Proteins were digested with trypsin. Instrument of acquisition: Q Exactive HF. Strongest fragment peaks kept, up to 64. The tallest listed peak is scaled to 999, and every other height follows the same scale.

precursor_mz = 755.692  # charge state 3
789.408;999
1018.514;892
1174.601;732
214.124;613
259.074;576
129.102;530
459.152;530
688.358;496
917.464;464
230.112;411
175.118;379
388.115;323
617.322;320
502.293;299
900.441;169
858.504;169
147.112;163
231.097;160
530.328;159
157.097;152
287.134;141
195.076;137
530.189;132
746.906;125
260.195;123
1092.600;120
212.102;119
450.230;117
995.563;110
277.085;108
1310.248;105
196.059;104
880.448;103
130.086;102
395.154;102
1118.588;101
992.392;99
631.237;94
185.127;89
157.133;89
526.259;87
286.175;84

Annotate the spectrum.
  129.10 y1-H2O
  130.09 y1-NH3
  147.11 y1
  157.10 int GV
  212.10 int TQ-H2O
  230.11 int TQ
  259.07 b2-H2O
  260.20 y2
  277.09 b2
  287.13 int TQG
  388.12 b3-H2O
  450.23 y8-H2O++
  459.15 b4-H2O
  502.29 y4
  530.19 b5-H2O
  617.32 y5
  631.24 b6-H2O
  688.36 y6
  789.41 y7
  900.44 y8-NH3
  917.46 y8
  992.39 b10
  1018.51 y9
  1174.60 y11

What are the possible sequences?
EM(+15.99)EAATQGTGVGVTQTADNQLK
Estimated confidence: very high, 99%

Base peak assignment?
The annotation at m/z 789.408 is y7, which stands for the last 7 residues (TADNQLK), charge 1+.

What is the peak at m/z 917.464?
The peak at m/z 917.464 belongs to y8, i.e. the last 8 residues (QTADNQLK), charge 1+.

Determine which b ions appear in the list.
b2 and b10.

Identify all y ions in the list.
y1, y2, y4, y5, y6, y7, y8, y9 and y11.